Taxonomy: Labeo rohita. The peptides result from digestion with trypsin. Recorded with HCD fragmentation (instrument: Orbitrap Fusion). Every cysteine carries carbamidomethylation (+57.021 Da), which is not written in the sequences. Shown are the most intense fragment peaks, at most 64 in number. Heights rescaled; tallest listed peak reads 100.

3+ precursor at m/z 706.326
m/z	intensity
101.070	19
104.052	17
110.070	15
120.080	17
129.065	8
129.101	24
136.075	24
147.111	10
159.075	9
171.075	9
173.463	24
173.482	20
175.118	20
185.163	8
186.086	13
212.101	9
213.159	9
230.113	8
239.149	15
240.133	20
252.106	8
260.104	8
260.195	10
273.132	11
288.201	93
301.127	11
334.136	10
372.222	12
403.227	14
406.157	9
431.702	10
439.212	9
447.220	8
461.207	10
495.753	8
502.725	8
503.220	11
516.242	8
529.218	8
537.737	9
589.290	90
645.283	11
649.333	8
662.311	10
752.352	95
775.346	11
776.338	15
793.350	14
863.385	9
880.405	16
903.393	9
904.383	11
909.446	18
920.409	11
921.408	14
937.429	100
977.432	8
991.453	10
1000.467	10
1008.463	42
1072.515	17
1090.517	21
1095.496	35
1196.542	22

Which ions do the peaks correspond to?
  175.118 y1 +R
  288.201 y2 +L
  403.227 y3 +D
  589.290 y5 +GE
  752.352 y6 +Y
  880.405 y7 +Q
  937.429 y8 +G
  1008.463 y9 +A
  1095.496 y10 +S
  1196.542 y11 +T
  662.311 b5
  793.350 b6 +M
  921.408 b7 +Q
  461.207 b7(2+)
  863.385 y7-NH3
  431.702 y7-H2O(2+)
  920.409 y8-NH3
  239.149 b2-H2O
  240.133 b2-NH3
  120.080 b2-H2O(2+)
  516.242 b4-NH3
  645.283 b5-NH3
  775.346 b6-H2O
  903.393 b7-H2O
  904.383 b7-NH3
  502.725 b8-H2O(2+)
  503.220 b8-NH3(2+)
  101.070 a1
  129.065 internal AG
  159.075 internal SA
  186.086 internal GQ
  212.101 internal QT-H2O
  230.113 internal QT
  260.104 internal MQ
  406.157 internal FEE
  104.052 imm(M)
  136.075 imm(Y)

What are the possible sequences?
QKFEEMQTSAGQYGEDLR - 0.99

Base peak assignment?
m/z 937.429: y8, the last 8 residues (GQYGEDLR), charge 1+.

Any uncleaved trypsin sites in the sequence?
Yes, 1: after K2.